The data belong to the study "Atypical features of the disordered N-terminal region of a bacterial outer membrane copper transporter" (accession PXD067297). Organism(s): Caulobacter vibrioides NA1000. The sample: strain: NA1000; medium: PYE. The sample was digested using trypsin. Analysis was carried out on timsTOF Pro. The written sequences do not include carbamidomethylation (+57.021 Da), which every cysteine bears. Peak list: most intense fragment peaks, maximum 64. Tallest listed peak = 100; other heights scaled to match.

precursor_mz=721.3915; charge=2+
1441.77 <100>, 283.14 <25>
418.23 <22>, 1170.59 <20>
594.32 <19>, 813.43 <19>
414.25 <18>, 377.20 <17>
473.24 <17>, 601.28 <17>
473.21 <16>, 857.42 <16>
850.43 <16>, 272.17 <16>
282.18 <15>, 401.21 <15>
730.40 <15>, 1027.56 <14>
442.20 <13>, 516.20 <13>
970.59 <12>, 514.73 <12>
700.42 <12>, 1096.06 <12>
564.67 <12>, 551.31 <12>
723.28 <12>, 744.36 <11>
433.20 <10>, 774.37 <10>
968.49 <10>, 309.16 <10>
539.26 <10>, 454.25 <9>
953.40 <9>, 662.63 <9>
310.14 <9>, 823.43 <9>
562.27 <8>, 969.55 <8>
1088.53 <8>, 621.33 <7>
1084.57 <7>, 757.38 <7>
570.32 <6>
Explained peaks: 401.21 = y3; 813.43 = y7; 969.55 = y9; 1084.57 = y10; 473.24 = b4; 744.36 = b7; 857.42 = b8; 1170.59 = b11; 1441.77 = p
What it could be: {"PLFDGVDLALEPR": "firm"}
Mods: none; Molecular formula: C66H104N16O20; Theoretical neutral mass: 1440.7613 Da; Precursor mass error: +5.0 ppm; Intensity explained: 32%; Bond coverage: 7 of 12; Source protein: ATP-binding protein Uup (uup, Q45978); Taxon: Caulobacter vibrioides; Order not fixed by the main ion series: P1-F3, G5-V6, A9-L10, P12-R13